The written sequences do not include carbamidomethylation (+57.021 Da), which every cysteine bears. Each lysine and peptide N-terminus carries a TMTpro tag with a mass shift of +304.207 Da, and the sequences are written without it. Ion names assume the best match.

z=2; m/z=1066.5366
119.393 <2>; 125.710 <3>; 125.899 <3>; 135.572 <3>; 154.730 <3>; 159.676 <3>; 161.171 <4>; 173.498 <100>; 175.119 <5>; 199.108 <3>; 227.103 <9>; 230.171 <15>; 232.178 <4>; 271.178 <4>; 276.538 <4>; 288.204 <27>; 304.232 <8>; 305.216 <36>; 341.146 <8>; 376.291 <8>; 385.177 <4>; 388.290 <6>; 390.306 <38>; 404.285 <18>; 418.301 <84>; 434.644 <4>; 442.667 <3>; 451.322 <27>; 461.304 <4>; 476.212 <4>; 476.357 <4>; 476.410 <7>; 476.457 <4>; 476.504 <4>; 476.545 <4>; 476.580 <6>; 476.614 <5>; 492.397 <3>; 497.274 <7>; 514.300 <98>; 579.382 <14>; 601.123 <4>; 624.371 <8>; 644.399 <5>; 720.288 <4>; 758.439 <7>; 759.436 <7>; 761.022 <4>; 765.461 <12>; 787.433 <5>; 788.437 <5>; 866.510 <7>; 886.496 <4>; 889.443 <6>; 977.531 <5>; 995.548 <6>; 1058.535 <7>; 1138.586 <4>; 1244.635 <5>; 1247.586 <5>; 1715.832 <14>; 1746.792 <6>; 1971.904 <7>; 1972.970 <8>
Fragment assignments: 175.119 [y1 +R], 288.204 [y2 +L], 514.300 [y4 +PE], 889.443 [y7 +YPD], 404.285 [b1 +V], 461.304 [b2 +G], 624.371 [b3 +Y], 787.433 [b4 +Y], 886.496 [b5 +V], 1715.832 [b12], 271.178 [y2-NH3], 497.274 [y4-NH3], 376.291 [a1], 759.436 [a4], 305.216 [whole tag], 788.437 [b4 iso1]
Proposed sequence: VGYYVNNEYPDPELR - secure, 99%
Chemical formula: C91[13C]7H143N21[15N]2O30
Calculated mass: 2131.0547 Da
Bond coverage: 10 of 14
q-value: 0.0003
Taxon: Mus musculus
Observed mass: 2131.059 Da
Order not fixed by the main ion series: N6-E8, Y9-D11

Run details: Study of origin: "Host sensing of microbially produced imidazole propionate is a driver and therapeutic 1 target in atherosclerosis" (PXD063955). Sample origin: Mus musculus. The enzyme used for digestion was trypsin. The measurements used Orbitrap Fusion as the mass spectrometer and HCD for fragmentation.